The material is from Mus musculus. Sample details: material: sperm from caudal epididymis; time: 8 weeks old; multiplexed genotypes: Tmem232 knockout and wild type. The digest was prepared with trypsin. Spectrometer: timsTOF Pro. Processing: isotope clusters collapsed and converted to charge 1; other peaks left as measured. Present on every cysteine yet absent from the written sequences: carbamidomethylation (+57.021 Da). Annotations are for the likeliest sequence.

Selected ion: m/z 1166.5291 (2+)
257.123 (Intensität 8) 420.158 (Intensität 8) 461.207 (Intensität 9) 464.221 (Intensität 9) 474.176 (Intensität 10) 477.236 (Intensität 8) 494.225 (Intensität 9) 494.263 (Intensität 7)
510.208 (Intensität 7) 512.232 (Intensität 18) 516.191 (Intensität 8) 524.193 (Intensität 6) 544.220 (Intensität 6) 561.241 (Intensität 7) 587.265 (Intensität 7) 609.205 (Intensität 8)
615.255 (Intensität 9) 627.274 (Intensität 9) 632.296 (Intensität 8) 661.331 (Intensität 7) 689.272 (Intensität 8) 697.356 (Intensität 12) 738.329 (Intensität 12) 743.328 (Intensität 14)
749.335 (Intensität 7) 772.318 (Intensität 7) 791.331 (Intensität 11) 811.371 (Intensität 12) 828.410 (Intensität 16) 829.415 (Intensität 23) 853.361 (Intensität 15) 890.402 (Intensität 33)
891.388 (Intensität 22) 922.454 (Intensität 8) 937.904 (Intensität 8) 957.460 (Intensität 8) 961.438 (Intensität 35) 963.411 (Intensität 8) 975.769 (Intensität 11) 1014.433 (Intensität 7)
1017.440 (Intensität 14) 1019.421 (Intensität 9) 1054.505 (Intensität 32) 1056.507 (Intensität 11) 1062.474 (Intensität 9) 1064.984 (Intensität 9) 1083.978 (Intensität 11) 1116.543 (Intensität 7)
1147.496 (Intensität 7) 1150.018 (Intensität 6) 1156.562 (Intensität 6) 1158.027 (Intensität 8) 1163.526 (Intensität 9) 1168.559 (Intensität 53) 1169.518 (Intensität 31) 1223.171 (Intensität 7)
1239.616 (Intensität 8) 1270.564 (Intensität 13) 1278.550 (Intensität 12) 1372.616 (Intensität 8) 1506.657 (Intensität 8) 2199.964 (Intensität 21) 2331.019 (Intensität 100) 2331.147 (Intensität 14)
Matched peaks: y5 (561.241), y8 (828.410), y9 (957.460), y10 (1054.505), y11 (1169.518), y12 (1270.564), b5 (544.220), b6 (615.255), b7 (743.328), b8 (890.402), b9 (961.438), b10 (1062.474), b11 (1163.526), b12 (1278.550), b21 (2199.964), y8-NH3 (811.371), a6 (587.265), precursor-NH3 2+ (1158.027), int PEPAV (494.263), int PAVED (512.232)
Putative peptide: EVEDAAQFATTDPEPAVEDIAN
Estimated confidence: almost certain
Mods: none | Elemental formula: C99H150N24O41 | Calculated mass: 2331.0390 Da | Precursor mass error: +2.0 ppm | Bond coverage: 12 of 21 | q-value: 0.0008 | Taxon: Mus musculus | Order not shown by the fragments: E1-A5, P15-V17, E18-A21